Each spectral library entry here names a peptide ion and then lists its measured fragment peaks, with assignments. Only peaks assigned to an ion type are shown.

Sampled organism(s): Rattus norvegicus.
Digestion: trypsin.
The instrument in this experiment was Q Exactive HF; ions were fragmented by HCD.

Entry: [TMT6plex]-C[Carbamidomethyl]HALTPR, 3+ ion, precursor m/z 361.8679
  110.0718 / 0.95 [imm H]
  112.0874 / 0.24 [imm R-NH3]
  158.0930 / 0.25 [y1-NH3]
  175.1193 / 1.00 [y1]
  230.1705 / 0.57 [intact tag]
  255.1451 / 0.22 [y2-NH3]
  264.1341 / 0.52 [b2²⁺]
  272.1721 / 0.20 [y2]
  299.6522 / 0.13 [b3²⁺]
  373.2208 / 0.24 [y3]
  390.2011 / 0.33 [b1]
  468.2957 / 0.10 [y4-H2O]
  486.3055 / 0.40 [y4]
  527.2606 / 0.36 [b2]
  557.3388 / 0.28 [y5]
  598.2946 / 0.09 [b3]
Reliability: 0.90

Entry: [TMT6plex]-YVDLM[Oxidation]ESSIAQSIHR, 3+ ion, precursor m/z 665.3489
  102.0557 / 0.18 [imm E]
  110.0718 / 0.98 [imm H]
  136.0762 / 0.30 [imm Y]
  175.1195 / 0.39 [y1]
  230.1709 / 1.00 [intact tag]
  512.2980 / 0.18 [y4]
  607.3298 / 0.53 [b3]
  640.3516 / 0.22 [y5]
  711.3899 / 0.89 [y6]
  720.4146 / 0.97 [b4]
  824.4823 / 0.18 [y7]
  867.4592 / 0.28 [b5]
  911.5057 / 0.54 [y8]
  998.5330 / 0.24 [y9]
Reliability: 0.99

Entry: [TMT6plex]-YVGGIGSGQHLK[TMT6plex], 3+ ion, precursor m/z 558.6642
  110.0717 / 0.34 [imm H]
  230.1705 / 1.00 [intact tag]
  313.7115 / 0.07 [y3²⁺]
  376.2760 / 0.68 [y1]
  489.3618 / 0.31 [y2]
  606.3414 / 0.07 [b4]
  626.4194 / 0.08 [y3]
  776.4593 / 0.06 [b6]
  863.4771 / 0.06 [b7]
  920.5140 / 0.06 [b8]
  1048.5518 / 0.08 [b9]
Reliability: 0.99

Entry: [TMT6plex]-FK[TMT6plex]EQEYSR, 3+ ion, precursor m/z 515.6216
  112.0875 / 0.18 [imm R-NH3]
  136.0759 / 0.29 [imm Y]
  158.0927 / 0.25 [y1-NH3]
  175.1193 / 0.86 [y1]
  230.1707 / 1.00 [intact tag]
  245.1251 / 0.10 [y2-NH3]
  425.2159 / 0.19 [y3]
  432.2754 / 0.20 [b3²⁺]
  496.3026 / 0.14 [b4²⁺]
  509.6140 / 0.18 [precursor-H2O³⁺]
  560.8232 / 0.45 [b5²⁺]
  584.8113 / 0.10 [y7²⁺]
  642.3578 / 0.17 [b6²⁺]
  685.8665 / 0.22 [b7²⁺]
  686.3704 / 0.22 [b7²⁺ M+1]
Reliability: 0.99